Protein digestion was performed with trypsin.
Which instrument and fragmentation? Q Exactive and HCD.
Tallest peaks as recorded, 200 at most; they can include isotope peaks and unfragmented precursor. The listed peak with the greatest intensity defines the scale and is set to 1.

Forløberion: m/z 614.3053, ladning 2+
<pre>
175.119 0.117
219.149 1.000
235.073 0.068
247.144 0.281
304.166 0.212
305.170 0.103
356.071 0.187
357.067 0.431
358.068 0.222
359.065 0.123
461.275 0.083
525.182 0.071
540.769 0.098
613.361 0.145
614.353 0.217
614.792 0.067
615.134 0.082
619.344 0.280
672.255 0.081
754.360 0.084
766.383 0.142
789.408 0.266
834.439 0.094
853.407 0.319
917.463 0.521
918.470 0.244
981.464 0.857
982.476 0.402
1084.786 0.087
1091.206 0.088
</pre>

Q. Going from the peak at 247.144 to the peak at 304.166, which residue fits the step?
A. The residue mass of glycine (G) is 57.021, which matches the gap of 57.022.

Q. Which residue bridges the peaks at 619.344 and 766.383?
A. Gap: 147.039 | Match: methionine (M) with oxidation | Residue mass: 147.035

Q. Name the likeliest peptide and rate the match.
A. FVGASM[+15.9949]GTSNLK [very high]

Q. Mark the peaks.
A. 219.15 (a2), 235.07 (internal SM[+15.9949]), 247.14 (b2), 304.17 (b3), 305.17 (b3 iso1), 461.28 (y4), 540.77 (y11^2), 619.34 (y6), 766.38 (y7), 789.41 (y8-64), 853.41 (y8), 917.46 (y10-64), 918.47 (y10-64 iso1), 981.46 (y10)